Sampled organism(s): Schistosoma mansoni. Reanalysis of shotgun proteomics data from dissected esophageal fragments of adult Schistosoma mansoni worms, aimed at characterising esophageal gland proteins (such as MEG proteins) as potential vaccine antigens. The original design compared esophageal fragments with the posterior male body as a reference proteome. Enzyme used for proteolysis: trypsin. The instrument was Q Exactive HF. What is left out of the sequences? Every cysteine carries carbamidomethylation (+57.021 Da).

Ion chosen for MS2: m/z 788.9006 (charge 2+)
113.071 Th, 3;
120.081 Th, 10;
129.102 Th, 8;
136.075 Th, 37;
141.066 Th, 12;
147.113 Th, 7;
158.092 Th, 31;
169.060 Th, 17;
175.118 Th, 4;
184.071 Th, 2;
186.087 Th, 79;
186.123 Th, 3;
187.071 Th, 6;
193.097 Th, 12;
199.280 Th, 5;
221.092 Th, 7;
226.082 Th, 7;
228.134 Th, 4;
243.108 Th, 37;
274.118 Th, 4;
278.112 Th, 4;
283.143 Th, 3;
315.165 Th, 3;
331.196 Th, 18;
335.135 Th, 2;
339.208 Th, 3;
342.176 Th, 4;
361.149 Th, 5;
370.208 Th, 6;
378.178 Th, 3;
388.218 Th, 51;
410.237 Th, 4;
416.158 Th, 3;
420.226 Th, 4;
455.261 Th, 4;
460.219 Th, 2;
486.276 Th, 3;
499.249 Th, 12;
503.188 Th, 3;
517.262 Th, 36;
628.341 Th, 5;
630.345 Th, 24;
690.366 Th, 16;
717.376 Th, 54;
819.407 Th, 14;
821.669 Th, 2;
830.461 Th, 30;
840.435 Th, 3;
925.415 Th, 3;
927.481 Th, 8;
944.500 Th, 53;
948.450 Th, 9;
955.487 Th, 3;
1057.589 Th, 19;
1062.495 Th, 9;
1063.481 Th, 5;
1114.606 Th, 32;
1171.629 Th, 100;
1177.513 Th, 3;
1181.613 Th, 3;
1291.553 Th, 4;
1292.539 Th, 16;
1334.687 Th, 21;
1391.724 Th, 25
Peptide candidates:
1) NAGYGGLNLSIEGPSK [secure, 99%]
Modifications: none | Formula: C68H109N19O24 | Monoisotopic mass: 1575.7893 Da | Error: -1.7 ppm | Bonds covered: 13 of 15 | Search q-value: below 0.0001 | Observed mass: 1575.787 Da
Fragment ions:
y1-H2O: 129.102
Y immonium: 136.075
y1: 147.113
a2: 158.092
b2-NH3: 169.060
b2: 186.087
int(EG): 187.071
int(GY-CO): 193.097
int(GY): 221.092
b3-NH3: 226.082
int(LN): 228.134
b3: 243.108
int(GYG): 278.112
int(NLS): 315.165
y3: 331.196
int(GYGG): 335.135
int(GGLN): 342.176
y4-H2O: 370.208
y4: 388.218
y5-H2O: 499.249
b6-NH3: 503.188
y5: 517.262
y6: 630.345
y7: 717.376
y8: 830.461
y9-NH3: 927.481
y9: 944.500
y10: 1057.589
y11: 1114.606
y12: 1171.629
y13: 1334.687
y14: 1391.724